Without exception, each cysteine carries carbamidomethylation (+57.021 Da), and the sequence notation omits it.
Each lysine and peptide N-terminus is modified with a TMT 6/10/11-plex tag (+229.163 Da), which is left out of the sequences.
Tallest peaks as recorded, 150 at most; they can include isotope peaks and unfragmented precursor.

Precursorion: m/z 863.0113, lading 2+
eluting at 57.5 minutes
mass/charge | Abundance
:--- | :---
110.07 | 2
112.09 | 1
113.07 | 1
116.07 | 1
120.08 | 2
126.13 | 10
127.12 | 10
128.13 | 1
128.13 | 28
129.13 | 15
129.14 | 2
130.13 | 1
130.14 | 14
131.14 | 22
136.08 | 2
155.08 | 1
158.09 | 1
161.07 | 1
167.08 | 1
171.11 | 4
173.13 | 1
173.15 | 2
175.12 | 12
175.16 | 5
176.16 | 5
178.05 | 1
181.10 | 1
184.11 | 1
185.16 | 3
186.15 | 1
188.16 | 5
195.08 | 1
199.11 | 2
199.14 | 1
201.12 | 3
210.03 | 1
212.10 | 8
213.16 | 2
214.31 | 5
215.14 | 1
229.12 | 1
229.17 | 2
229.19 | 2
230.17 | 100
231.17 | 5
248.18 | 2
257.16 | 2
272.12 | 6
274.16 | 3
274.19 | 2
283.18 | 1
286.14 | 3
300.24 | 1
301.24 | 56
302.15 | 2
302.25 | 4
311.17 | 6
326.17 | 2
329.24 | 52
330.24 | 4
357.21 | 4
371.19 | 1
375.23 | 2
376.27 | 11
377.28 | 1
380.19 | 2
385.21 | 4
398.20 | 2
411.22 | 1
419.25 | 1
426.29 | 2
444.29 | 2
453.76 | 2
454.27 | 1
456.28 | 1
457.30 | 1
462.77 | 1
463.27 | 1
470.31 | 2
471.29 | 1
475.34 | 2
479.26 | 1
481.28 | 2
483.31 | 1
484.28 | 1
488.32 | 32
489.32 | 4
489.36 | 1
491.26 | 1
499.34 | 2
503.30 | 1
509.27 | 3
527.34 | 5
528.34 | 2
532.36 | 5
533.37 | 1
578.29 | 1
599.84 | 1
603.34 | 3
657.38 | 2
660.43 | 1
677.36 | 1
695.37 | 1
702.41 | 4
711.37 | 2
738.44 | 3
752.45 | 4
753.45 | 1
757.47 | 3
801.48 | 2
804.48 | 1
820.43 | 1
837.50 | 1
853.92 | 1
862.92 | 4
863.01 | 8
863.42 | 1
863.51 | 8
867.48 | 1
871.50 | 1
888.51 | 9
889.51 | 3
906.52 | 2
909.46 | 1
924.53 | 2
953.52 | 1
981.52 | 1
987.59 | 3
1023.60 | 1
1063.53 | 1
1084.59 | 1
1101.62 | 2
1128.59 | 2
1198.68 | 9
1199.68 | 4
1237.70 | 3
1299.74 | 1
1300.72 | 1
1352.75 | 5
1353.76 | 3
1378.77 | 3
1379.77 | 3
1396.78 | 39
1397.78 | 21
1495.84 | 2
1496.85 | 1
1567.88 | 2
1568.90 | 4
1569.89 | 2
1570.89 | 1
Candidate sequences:
  VPTPNVSVVDLTVR - confident, 99%
Modified residues: only the fixed ones; Mass error: +2.6 ppm; Intensity explained: 76%; Cleavages seen: 13 of 13; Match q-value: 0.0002; Stretches of unproven order: none
Matched peaks: 112.09 -> Imm-R-NH3 | 126.13 -> tag reporter | 127.12 -> tag reporter | 128.13 -> tag reporter | 128.13 -> tag reporter | 129.13 -> tag reporter | 129.14 -> tag reporter | 130.13 -> tag reporter | 130.14 -> tag reporter | 131.14 -> tag reporter | 158.09 -> y1-NH3 | 171.11 -> internal PT-CO | 173.13 -> internal TV-CO | 175.12 -> y1 | 181.10 -> internal PT-H2O | 184.11 -> internal PN-CO | 199.11 -> internal PT | 199.14 -> internal VV | 201.12 -> internal TV | 212.10 -> internal PN | 215.14 -> internal LT | 229.12 -> internal DL | 230.17 -> intact tag | 231.17 -> intact tag M+1 | 257.16 -> y2-NH3 | 274.19 -> y2 | 301.24 -> a1 | 302.25 -> a1 M+1 | 311.17 -> internal PNV | 329.24 -> b1 | 330.24 -> b1 M+1 | 375.23 -> y3 | 398.20 -> internal PNVS | 426.29 -> b2 | 470.31 -> y4-H2O | 471.29 -> y4-NH3 | 488.32 -> y4 | 489.32 -> y4 M+1 | 499.34 -> a3 | 509.27 -> internal PTPNV | 527.34 -> b3 | 528.34 -> b3 M+1 | 599.84 -> y11++ | 603.34 -> y5 | 702.41 -> y6 | 738.44 -> b5 | 801.48 -> y7 | 837.50 -> b6 | 863.01 -> precursor++ | 863.51 -> precursor++ M+1 | 888.51 -> y8 | 889.51 -> y8 M+1 | 906.52 -> b7-H2O | 924.53 -> b7 | 987.59 -> y9 | 1023.60 -> b8 | 1084.59 -> y10-NH3 | 1101.62 -> y10 | 1198.68 -> y11 | 1199.68 -> y11 M+1 | 1237.70 -> b10 | 1378.77 -> y13-H2O | 1379.77 -> y13-H2O M+1 | 1396.78 -> y13 | 1397.78 -> y13 M+1
Probable second peptide in the scan: QVAEYADGIGPDYHM(ox)LIEETSQPGNIK [z=4] - 376.27 -> y1 | 457.30 -> b2 | 489.36 -> y2 | 657.38 -> b4 | 660.43 -> y4 | 757.47 -> y5 | 820.43 -> b5 | 1063.53 -> b8

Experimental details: The enzyme used for digestion was trypsin.